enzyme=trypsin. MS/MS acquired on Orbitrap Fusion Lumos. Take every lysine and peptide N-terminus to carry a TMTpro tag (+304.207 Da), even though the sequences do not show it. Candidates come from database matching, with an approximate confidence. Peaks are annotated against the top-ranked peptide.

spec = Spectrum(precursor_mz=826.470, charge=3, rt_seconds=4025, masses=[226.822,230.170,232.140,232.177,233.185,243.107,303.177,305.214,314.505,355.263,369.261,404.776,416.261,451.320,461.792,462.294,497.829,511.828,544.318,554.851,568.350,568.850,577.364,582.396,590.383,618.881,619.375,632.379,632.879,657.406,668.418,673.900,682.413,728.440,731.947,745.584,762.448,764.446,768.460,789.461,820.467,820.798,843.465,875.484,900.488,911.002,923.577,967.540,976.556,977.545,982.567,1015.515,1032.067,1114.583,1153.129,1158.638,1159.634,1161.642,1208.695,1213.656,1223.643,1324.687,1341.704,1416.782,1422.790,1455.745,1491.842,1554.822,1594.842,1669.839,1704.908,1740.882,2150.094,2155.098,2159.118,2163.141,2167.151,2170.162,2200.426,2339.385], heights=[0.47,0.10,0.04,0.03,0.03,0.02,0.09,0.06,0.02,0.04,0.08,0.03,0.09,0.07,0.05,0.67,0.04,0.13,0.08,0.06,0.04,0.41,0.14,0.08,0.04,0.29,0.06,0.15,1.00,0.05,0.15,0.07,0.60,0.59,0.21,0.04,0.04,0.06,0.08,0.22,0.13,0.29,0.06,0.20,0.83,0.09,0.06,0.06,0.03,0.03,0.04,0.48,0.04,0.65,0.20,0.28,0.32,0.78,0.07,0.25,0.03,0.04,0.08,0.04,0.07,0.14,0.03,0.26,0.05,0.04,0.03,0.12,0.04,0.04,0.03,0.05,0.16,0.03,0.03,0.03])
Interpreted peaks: 232.140 -> y2 +GR, 303.177 -> y3 +A, 416.261 -> y4 +L, 544.318 -> y5 +Q, 657.406 -> y6 +L, 728.440 -> y7 +A, 843.465 -> y8 +D, 900.488 -> y9 +G, 1015.515 -> y10 +D, 1114.583 -> y11 +V, 1213.656 -> y12 +V, 1341.704 -> y13 +Q, 1455.745 -> y14 +N, 1554.822 -> y15 +V, 1669.839 -> y16 +D, 1740.882 -> y17 +A, 369.261 -> b1++ +K, 404.776 -> b2++ +A, 923.577 -> b3 +D, 462.294 -> b3++, 511.828 -> b4++ +V, 568.850 -> b5++ +N, 632.879 -> b6++ +Q, 682.413 -> b7++ +V, 731.947 -> b8++ +V, 789.461 -> b9++ +D, 875.484 -> b11++ +GD, 911.002 -> b12++ +A, 967.540 -> b13++ +L, 1324.687 -> y13-NH3, 673.900 -> b7-NH3++, 820.467 -> parent-H2O+++, 820.798 -> parent-NH3+++, 243.107 -> int. NQ, 305.214 -> cleaved tag
Likeliest peptide: KADVNQVVDGDALQLAGR 99%
Molecular formula: C94[13C]14H183N27[15N]4O34
Theoretical neutral mass: 2476.3895 Da
Intensity explained: 64%
Precursor neutral mass: 2476.388 Da